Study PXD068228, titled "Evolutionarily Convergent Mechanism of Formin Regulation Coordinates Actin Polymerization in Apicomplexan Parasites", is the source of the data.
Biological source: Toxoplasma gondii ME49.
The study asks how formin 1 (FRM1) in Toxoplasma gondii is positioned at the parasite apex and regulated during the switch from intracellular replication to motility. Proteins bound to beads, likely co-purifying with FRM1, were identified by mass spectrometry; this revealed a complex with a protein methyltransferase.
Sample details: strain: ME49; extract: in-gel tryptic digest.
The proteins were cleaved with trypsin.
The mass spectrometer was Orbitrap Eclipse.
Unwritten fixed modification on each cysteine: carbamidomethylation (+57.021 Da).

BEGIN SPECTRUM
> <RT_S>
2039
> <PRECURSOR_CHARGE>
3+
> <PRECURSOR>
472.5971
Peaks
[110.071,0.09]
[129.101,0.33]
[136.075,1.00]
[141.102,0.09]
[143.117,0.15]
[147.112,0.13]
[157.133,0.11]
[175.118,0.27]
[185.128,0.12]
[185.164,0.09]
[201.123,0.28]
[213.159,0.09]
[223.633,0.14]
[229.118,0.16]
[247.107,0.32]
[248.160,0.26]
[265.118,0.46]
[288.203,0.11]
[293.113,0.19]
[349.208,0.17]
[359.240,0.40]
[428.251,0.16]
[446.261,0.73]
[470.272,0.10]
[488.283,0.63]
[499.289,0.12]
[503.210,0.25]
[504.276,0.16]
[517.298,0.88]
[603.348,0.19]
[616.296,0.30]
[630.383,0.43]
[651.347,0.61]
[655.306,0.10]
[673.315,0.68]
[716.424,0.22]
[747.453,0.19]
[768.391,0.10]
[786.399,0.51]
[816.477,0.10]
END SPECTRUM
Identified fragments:
- 147.11: y1+ +K
- 248.16: y2+ +T
- 349.21: y3+ +T
- 446.26: y4+ +P
- 223.63: y4++
- 517.30: y5+ +A
- 630.38: y6+ +I
- 673.32: b7+
- 786.40: b8+ +L
- 129.10: y1-H2O+
- 428.25: y4-H2O+
- 499.29: y5-H2O+
- 141.10: b3-H2O++
- 655.31: b7-H2O+
- 768.39: b8-H2O+
- 143.12: a2+
- 157.13: int(IA-CO)
- 185.13: int(IA)
- 201.12: int(DL-CO)
- 229.12: int(DL)
Best hit: GLKSDGDLIAPTTK (0.99)
Mods: none; Calculated monoisotopic mass: 1414.7668 Da; Precursor mass error: +1.9 ppm; Matched intensity: 49%; Bond coverage: 7 of 13; Residues the ladder does not order: G1-D7